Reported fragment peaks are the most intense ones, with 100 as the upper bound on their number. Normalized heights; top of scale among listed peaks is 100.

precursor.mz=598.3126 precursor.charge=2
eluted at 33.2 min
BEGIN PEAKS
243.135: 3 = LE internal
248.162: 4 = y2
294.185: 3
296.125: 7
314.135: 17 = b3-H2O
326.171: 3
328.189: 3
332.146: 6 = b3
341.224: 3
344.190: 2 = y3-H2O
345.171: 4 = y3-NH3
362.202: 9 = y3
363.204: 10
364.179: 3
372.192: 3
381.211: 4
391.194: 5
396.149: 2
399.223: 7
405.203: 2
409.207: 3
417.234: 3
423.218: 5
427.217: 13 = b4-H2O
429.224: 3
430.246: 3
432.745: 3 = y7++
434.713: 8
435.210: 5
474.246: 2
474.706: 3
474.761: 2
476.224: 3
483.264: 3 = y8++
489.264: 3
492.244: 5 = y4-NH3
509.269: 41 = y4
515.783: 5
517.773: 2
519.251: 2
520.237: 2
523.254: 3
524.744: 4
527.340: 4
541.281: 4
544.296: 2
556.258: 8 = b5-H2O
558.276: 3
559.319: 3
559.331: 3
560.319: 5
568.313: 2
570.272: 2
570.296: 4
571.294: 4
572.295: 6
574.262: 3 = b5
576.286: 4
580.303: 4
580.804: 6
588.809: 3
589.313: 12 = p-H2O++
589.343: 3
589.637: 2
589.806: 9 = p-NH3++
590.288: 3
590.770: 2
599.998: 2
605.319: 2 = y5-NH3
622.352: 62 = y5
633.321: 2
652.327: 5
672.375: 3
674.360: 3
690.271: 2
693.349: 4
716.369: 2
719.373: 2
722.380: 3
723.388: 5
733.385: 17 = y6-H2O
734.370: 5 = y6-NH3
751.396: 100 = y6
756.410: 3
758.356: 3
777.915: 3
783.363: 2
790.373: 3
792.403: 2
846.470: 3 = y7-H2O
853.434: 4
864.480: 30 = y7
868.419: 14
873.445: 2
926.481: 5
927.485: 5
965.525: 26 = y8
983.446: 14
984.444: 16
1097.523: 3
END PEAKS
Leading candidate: ETTLEIFNTK (very strong)
Formula: C53H86N12O19; Calculated mass: 1194.6132 Da; Precursor mass error: -2.1 ppm; Matched intensity: 57%; Cleavages seen: 7 of 9; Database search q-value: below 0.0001; Observed mass: 1194.611 Da; Stretches of unproven order: E1-T2, T9-K10

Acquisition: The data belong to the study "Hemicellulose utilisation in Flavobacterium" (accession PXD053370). The biological source of the sample is Flavobacterium sp. F52. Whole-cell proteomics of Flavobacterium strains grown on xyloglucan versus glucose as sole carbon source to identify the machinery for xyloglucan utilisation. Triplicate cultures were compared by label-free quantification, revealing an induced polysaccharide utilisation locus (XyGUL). The digest was prepared with trypsin. These spectra were measured on Orbitrap Fusion.